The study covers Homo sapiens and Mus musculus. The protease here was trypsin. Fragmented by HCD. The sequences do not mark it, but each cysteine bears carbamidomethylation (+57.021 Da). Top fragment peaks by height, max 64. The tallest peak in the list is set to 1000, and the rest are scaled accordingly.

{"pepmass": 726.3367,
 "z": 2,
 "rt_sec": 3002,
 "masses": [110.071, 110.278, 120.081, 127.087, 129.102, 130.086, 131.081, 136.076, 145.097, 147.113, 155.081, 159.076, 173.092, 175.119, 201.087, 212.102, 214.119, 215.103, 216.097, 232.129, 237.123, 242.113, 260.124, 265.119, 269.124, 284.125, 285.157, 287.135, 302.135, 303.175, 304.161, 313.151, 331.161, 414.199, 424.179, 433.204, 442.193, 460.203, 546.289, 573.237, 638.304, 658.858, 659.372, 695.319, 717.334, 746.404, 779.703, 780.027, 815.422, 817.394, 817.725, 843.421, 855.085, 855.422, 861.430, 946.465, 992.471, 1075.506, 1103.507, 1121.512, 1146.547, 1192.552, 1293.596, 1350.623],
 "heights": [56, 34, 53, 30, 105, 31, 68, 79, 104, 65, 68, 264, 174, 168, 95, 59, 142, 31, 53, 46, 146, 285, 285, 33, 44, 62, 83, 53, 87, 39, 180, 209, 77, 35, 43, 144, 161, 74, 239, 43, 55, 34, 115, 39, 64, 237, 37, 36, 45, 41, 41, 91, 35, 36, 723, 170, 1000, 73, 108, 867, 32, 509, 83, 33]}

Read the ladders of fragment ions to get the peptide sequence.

The precursor ion at m/z 726.3367 carries charge 2+, so its neutral mass is 1450.659 Da.

y ladder (C-terminus first), start = water + proton (19.018):
y1 175.119: +156.101 = R
y2 304.161: +129.042 = E
y3 433.204: +129.043 = E
y4 546.289: +113.085 = L/I
y5 659.372: +113.083 = L/I
y6 746.404: +87.032 = S
y7 861.430: +115.026 = tentatively D
y8 992.471: +131.041 = M
y9 1121.512: +129.041 = E
y10 1192.552: +71.040 = A
y11 1293.596: +101.044 = T
y12 1350.623: +57.027 = G
From the last y ion to the whole peptide (MH+): 101.04 = T

With a proton (1.007) as the starting point, the b ladder from the N-terminus reads:
b2 159.076: +158.069 = perhaps A + S, or G + T (order unknown)
b3 260.124: +101.048 = T
b4 331.161: +71.037 = A
b5 460.203: +129.042 = E

Putting the steps together: TGTAEM[115.026]SLLEER. This is not a full sequence. Each L may be isoleucine.

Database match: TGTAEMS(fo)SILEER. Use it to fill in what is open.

Gap 115.026 -> S(fo) (115.027)
Whole peptide: calculated 1450.661 Da, measured 1450.659.

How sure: 0.90
Peak assignments: a2 131.081; internal TA-CO 145.097; internal TA-H2O 155.081; b2 159.076; internal TA 173.092; y1 175.119; internal AE 201.087; a3 232.129; b3-H2O 242.113; b3 260.124; internal TAE-H2O 284.125; y2-NH3 287.135; internal TAE 302.135; y2 304.161; b4-H2O 313.151; b4 331.161; y3 433.204; b5-H2O 442.193; b5 460.203; y4 546.289; b6-H2O 573.237; y11-H2O²⁺ 638.304; y5 659.372; prec-H2O²⁺ 717.334; y6 746.404; y7-H2O 843.421; y7 861.430; y8 992.471; y9-H2O 1103.507; y9 1121.512; y10 1192.552; y11 1293.596; y12 1350.623